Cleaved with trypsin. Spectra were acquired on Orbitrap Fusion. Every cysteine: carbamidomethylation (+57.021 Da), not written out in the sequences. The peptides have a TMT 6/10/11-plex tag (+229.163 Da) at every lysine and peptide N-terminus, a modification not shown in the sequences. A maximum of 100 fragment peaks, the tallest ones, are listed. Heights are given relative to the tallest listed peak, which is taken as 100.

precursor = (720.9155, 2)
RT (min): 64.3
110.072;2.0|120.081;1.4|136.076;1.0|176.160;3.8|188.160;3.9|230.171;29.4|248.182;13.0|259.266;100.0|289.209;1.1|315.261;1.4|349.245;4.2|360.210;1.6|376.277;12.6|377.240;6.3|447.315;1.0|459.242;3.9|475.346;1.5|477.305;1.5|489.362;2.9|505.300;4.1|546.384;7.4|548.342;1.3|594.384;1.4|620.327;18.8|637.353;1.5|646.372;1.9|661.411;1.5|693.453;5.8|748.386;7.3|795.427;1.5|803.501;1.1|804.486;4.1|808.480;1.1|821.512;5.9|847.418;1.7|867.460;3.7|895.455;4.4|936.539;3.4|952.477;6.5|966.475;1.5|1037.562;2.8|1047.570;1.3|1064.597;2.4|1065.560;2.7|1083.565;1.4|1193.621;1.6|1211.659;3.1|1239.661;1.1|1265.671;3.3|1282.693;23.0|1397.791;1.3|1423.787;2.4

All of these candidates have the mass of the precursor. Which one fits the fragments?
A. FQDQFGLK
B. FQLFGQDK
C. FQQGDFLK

The answer is A. Matched b and y ions: 14 for A, 6 for B and 9 for C.

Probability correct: 0.99
Fragment annotation:
120.081 immonium F
230.171 cleaved tag
349.245 a1
376.277 y1
377.240 b1
477.305 a2
489.362 y2
505.300 b2
546.384 y3
620.327 b3
693.453 y4
748.386 b4
804.486 y5-NH3
821.512 y5
867.460 a5
895.455 b5
936.539 y6
952.477 b6
1037.562 a7
1047.570 y7-NH3
1064.597 y7
1065.560 b7